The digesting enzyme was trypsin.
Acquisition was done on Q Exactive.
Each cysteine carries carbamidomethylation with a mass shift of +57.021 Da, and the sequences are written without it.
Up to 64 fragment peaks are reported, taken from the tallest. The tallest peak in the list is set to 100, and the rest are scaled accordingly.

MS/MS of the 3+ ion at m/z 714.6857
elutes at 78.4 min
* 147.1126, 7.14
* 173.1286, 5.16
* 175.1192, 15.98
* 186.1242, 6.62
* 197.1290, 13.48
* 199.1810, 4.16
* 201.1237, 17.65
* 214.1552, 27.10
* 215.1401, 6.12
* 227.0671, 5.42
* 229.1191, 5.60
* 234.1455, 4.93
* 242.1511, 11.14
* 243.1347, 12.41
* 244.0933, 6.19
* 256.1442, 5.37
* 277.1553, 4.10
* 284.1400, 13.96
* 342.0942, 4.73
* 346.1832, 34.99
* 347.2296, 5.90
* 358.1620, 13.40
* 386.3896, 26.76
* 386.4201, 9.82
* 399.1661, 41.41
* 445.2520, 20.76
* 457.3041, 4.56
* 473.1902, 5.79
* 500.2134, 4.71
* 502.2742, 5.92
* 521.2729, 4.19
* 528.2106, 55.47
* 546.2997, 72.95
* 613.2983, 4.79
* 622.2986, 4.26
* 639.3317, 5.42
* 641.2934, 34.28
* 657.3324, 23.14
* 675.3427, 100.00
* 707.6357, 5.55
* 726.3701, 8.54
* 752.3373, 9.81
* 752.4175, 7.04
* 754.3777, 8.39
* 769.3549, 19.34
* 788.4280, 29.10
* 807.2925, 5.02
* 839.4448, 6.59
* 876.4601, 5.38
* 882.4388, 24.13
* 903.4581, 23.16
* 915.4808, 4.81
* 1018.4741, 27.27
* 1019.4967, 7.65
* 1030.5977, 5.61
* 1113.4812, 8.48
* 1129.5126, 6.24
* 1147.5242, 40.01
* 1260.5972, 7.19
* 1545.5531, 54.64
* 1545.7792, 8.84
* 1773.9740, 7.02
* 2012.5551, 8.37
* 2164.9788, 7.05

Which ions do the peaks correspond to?
m/z 175.12: y1
m/z 346.18: y3
m/z 445.25: y4
m/z 546.30: y5
m/z 675.34: y6
m/z 788.43: y7
m/z 903.46: y8
m/z 1018.47: y9
m/z 1147.52: y10
m/z 1260.60: y11
m/z 242.15: b2
m/z 769.35: b6
m/z 882.44: b7
m/z 657.33: y6-H2O
m/z 1129.51: y10-H2O
m/z 622.30: b5-H2O
m/z 214.16: a2
m/z 173.13: int(TV-CO)
m/z 201.12: int(TV)
m/z 215.14: int(EL-CO)
m/z 229.12: int(DI)
m/z 243.13: int(EL)
m/z 256.14: int(PW-CO)
m/z 284.14: int(PW)
m/z 358.16: int(DEL)
m/z 399.17: int(PWD)
m/z 473.19: int(LEDD)
m/z 528.21: int(PWDE)
m/z 641.29: int(PWDEL)
m/z 754.38: int(PWDELL)

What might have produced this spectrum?
QIPWDELLEDDIETVGNR - 0.99

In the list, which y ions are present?
y1, y3, y4, y5, y6, y7, y8, y9, y10 and y11.

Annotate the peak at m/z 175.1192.
That's y1 at m/z 175.1192, in other words the last residue (R), charge 1+.

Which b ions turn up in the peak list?
b2, b6 and b7.

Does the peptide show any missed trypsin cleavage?
Missed cleavages: none.